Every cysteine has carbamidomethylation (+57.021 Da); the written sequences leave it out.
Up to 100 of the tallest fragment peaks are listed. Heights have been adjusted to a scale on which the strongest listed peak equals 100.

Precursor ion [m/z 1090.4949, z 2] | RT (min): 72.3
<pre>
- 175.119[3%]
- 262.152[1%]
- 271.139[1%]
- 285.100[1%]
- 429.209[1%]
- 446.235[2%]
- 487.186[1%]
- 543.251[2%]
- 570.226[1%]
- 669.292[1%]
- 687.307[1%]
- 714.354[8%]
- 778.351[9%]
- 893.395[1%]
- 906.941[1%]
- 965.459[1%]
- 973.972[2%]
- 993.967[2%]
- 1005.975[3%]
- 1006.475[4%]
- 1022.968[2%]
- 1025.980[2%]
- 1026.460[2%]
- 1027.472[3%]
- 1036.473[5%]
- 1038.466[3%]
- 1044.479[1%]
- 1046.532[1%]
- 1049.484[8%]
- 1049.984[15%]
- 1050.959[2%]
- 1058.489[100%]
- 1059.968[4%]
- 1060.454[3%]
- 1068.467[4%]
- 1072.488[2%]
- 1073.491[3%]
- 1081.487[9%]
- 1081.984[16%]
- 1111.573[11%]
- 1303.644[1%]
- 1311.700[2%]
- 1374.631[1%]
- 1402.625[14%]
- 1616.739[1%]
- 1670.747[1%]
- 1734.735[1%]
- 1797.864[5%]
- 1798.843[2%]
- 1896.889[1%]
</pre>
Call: ETFGVNNAVYGIDAM(ox)NPSSR with a sodium ion in place of a proton (+21.982 Da) (unlocalised) - about even, 40%; none of these - about even, 60%
Measured neutral mass: 2178.975 Da
Peak identities:
y(1) 175.119
y(2) 262.152
internal GVN 271.139
y(4)-NH3 429.209
y(4) 446.235
y(5)-NH3 543.251
y(7)-CH4SO 714.354
y(7) 778.351
y(19)-H2O^2 1005.975
y(9) 1006.475
precursor-CH4SO^2 1058.489
precursor-H2O^2 1081.487
precursor-NH3^2 1081.984
a(13) 1374.631
b(13) 1402.625
b(16)-CH4SO 1670.747
b(16) 1734.735

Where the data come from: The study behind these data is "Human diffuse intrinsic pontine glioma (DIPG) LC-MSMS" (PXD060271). Species of origin: Homo sapiens. Recorded for this sample: material: cells; extract: anti-Flag immunoprecipitation. Protein cleavage by trypsin. Acquisition: HCD on Q Exactive HF.